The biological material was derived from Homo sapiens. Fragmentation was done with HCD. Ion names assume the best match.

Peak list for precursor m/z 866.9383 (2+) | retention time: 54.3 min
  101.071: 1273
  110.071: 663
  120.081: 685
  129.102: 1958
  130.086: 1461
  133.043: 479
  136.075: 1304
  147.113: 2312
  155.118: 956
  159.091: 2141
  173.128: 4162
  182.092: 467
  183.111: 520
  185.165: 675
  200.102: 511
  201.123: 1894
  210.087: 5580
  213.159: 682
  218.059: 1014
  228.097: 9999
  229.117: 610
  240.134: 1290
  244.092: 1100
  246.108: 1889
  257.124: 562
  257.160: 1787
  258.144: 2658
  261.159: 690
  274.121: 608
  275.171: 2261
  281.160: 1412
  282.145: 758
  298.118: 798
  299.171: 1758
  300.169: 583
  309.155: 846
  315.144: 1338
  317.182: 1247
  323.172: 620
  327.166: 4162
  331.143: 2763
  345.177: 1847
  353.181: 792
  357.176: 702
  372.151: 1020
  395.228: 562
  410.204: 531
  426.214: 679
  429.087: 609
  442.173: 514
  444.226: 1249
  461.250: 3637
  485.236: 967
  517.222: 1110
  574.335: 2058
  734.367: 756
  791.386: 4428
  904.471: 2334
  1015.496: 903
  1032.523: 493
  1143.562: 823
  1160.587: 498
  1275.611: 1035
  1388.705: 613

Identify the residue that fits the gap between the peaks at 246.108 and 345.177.
gap=99.069; residue=valine (V); residue mass=99.068

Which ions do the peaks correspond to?
147.113 is y1 +K; 275.171 is y2 +Q; 461.250 is y3 +W; 574.335 is y4 +L; 734.367 is y5 +C(+57.02); 791.386 is y6 +G; 904.471 is y7 +L; 1032.523 is y8 +Q; 1160.587 is y9 +Q; 1275.611 is y10 +D; 1388.705 is y11 +L; 246.108 is b3 +GST; 345.177 is b4 +V; 129.102 is y1-H2O; 130.086 is y1-NH3; 257.160 is y2-H2O; 258.144 is y2-NH3; 444.226 is y3-NH3; 1015.496 is y8-NH3; 1143.562 is y9-NH3; 228.097 is b3-H2O; 327.166 is b4-H2O; 317.182 is a4; 173.128 is TV-CO internal; 183.111 is TV-H2O internal; 185.165 is VL-CO internal; 201.123 is TV internal; 213.159 is VL internal; 218.059 is GC(+57.02) internal; 229.117 is LD internal; 244.092 is DQ internal; 257.124 is QQ internal; 274.121 is C(+57.02)L internal; 299.171 is QLG internal; 300.169 is LW internal; 315.144 is WQ internal; 331.143 is LGC(+57.02) internal; 357.176 is LDQ internal; 372.151 is DQQ internal; 485.236 is LDQQ internal; 517.222 is GC(+57.02)LW internal; 101.071 is imm Q; 133.043 is imm C(cam); 159.091 is imm W

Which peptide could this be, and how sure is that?
GSTVLDQQLGC(+57.02)LWQK
Estimated confidence: 0.99
Alternative assignments: none found

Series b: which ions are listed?
b3 and b4.

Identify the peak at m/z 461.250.
Identity of m/z 461.250: y3 - the last 3 residues (WQK), charge 1+.

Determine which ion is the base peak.
The peak at m/z 228.097 is assigned to b3-H2O, which represents the first 3 residues (GST), charge 1+ after loss of water.

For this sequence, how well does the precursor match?
m/z calculated: 866.9380. Resulting error: +0.4 ppm.